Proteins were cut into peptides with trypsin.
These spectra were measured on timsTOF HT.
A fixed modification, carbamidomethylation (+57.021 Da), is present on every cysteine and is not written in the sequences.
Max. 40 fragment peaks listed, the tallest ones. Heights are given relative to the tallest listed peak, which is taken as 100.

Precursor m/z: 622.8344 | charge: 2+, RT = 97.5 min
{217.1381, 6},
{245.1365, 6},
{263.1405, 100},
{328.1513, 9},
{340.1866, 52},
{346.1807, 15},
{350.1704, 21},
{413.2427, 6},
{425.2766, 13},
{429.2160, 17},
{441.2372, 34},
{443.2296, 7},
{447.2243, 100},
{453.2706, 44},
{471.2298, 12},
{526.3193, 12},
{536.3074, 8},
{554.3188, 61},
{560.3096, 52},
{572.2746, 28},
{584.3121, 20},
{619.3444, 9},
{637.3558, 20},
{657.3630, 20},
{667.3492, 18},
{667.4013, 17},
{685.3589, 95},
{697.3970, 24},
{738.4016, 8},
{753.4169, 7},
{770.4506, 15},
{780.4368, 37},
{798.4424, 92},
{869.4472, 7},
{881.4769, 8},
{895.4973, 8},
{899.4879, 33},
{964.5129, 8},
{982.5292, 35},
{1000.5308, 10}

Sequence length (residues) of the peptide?
11 residues in total.

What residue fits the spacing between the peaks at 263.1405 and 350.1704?
Peak-to-peak difference 87.0299; matches serine (S), residue mass 87.0320.

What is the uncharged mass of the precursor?
The neutral mass is 1243.654 Da, from (m/z − 1.00728) × 2.

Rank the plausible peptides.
{"MITPELIPSPF": "almost certain, 99%"}

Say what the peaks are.
217.1381: a2, 263.1405: y2, 328.1513: int(TPE), 340.1866: int(PEL), 346.1807: b3, 350.1704: y3, 429.2160: y4-H2O, 441.2372: int(ITPE), 443.2296: b4, 447.2243: y4, 453.2706: int(PELI), 560.3096: y5, 572.2746: b5, 637.3558: int(PELIPS), 657.3630: a6, 667.3492: b6-H2O, 685.3589: b6, 770.4506: a7, 780.4368: b7-H2O, 798.4424: b7, 881.4769: y8-H2O, 895.4973: b8, 899.4879: y8, 964.5129: b9-H2O, 982.5292: b9, 1000.5308: y9

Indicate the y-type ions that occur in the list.
y2, y3, y4, y5, y8 and y9.